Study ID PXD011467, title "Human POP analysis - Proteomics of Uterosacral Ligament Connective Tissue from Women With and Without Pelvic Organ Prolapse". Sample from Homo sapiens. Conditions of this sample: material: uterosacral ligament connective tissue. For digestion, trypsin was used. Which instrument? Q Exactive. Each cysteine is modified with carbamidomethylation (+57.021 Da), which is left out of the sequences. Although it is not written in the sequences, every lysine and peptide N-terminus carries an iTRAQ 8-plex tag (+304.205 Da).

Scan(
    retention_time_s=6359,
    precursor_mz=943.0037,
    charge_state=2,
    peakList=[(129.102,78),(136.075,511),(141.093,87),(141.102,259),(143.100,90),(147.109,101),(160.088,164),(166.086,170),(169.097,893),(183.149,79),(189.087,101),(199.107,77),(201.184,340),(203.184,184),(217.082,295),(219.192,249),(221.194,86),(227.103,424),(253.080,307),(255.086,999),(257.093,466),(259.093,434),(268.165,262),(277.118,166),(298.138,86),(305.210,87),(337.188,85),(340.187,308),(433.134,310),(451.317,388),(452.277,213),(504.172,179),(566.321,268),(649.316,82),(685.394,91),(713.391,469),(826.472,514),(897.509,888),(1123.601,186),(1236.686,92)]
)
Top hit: FNFLAPELPAVSEF [very strong]
Elemental formula: C84[13C]7H133N18[15N]O24 | Matched intensity: 35% | Source protein: Trifunctional enzyme subunit beta, mitochondrial (HADHB, P55084) | Protein positions: 204-217 | Taxon: Homo sapiens | Measured neutral mass: 1883.993 Da | Cleavage: one end was not made by the enzyme
Explained peaks: 897.509 -> b5, 826.472 -> b4, 713.391 -> b3, 340.187 -> int. PEL, 566.321 -> b2, 268.165 -> int. PAV, 452.277 -> b1, 1123.601 -> b7, 166.086 -> y1, 277.118 -> y2-H2O, 1236.686 -> b8, 685.394 -> a3, 305.210 -> cleaved tag, 298.138 -> int. APE, 649.316 -> y6